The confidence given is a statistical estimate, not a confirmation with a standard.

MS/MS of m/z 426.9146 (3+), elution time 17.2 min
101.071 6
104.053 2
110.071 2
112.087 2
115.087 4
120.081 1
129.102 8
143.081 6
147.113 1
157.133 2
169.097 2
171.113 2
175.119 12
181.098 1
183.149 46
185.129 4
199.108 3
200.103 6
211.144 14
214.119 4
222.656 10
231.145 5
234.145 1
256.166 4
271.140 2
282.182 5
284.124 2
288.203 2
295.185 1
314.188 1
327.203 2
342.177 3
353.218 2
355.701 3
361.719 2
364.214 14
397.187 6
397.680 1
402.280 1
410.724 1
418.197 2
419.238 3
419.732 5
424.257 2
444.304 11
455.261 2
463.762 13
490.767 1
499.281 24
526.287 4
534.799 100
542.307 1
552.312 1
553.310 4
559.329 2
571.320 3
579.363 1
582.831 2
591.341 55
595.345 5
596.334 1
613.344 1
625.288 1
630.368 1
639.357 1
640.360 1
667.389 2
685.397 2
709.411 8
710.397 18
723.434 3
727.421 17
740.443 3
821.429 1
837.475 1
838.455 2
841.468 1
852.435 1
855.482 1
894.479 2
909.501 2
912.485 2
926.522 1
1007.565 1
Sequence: PLAAAQPADLRR (0.99)
Mods: none
Calculated mass: 1277.7204 Da
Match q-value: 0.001
Protein match: Transposase IS3/IS911 family protein (Amuc_0127, B2ULS7)
Position in protein: 78-89
Neutral mass: 1277.722 Da
Termini: one end was not made by the enzyme
Assignments: {"101.071": "imm. Q", "112.087": "imm. R-NH3", "115.087": "internal AA-CO", "143.081": "internal AA", "157.133": "internal LA-CO", "169.097": "internal PA", "175.119": "y1", "183.149": "a2", "185.129": "internal LA", "200.103": "internal AQ", "211.144": "b2", "214.119": "internal AAA", "222.656": "y3^2", "256.166": "internal LAA", "271.140": "internal AAQ", "282.182": "b3", "284.124": "internal PAD", "327.203": "internal LAAA", "342.177": "internal AAAQ", "353.218": "b4", "355.701": "y6-NH3^2", "364.214": "y6^2", "419.238": "y7-H2O^2", "419.732": "y7-NH3^2", "424.257": "b5", "444.304": "y3", "463.762": "y8^2", "490.767": "y9-NH3^2", "499.281": "y9^2", "526.287": "y10-NH3^2", "534.799": "y10^2", "542.307": "y4-NH3", "552.312": "b6", "553.310": "internal PADLR", "559.329": "y4", "582.831": "y11-NH3^2", "591.341": "y11^2", "613.344": "y5-NH3", "630.368": "y5", "709.411": "y6-H2O", "710.397": "y6-NH3", "727.421": "y6", "837.475": "y7-H2O", "838.455": "y7-NH3", "855.482": "y7", "926.522": "y8"}

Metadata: Material from Akkermansia muciniphila ATCC BAA-835 was analysed. The peptides result from digestion with trypsin. Fragment spectra were generated by HCD and measured on Orbitrap Exploris 480.